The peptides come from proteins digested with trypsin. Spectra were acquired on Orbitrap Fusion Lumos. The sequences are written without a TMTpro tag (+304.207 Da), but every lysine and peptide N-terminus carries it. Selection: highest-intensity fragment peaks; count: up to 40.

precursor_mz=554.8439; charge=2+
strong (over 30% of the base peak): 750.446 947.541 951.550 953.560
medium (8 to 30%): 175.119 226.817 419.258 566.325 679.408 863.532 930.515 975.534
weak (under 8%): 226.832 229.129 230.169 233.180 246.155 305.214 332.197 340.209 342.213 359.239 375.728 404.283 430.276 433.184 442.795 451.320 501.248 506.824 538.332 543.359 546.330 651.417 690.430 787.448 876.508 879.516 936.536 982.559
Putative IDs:
- NFLALAR [0.95]
Mods: only the fixed ones
Elemental formula: C45[13C]7H86N12[15N]2O12
Calculated mass: 1107.6725 Da
Error: +0.7 ppm
Cleavages seen: 6 of 6
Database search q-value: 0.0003
Residues the ladder does not order: none
Assigned peaks:
175.119,y1
229.129,y2-NH3
246.155,y2
305.214,tag ion
332.197,internal-FLA
342.213,y3-NH3
359.239,y3
419.258,b1
430.276,y4
538.332,a2
543.359,y5
546.330,prec-NH3++
566.325,b2
651.417,a3
679.408,b3
690.430,y6
750.446,b4
863.532,b5